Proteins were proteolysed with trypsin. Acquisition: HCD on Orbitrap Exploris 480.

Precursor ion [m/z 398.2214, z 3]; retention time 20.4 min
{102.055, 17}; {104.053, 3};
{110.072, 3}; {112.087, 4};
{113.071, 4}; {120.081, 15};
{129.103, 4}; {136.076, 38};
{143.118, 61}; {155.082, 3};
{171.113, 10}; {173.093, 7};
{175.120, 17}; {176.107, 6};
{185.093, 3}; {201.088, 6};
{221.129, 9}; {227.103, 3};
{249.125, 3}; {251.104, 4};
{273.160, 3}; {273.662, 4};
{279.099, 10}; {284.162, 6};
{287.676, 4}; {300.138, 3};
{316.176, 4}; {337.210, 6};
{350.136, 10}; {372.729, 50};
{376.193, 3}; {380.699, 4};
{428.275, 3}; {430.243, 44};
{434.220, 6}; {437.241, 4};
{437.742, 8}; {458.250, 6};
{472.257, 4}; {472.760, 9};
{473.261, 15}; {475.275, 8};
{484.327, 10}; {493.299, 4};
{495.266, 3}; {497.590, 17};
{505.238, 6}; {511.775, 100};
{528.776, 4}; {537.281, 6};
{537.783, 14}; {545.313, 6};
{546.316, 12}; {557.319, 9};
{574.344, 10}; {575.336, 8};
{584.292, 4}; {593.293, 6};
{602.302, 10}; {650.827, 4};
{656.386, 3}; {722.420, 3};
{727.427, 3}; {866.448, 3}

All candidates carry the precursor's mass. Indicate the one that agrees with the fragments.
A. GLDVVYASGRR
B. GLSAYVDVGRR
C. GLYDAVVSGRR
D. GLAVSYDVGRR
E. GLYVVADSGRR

Select C (GLYDAVVSGRR).

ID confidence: confident
Ion assignments:
511.78 → y9^2+
143.12 → a2
372.73 → y7^2+
430.24 → y8^2+
136.08 → imm. Y
175.12 → y1
350.14 → internal-YDA
171.11 → b2
279.10 → internal-YD
574.34 → y5
557.32 → y5-NH3
475.28 → y4
458.25 → y4-NH3
337.21 → y6^2+
287.68 → y5^2+
112.09 → imm. R-NH3
251.10 → internal-YD-CO
656.39 → y6-NH3
727.43 → y7-NH3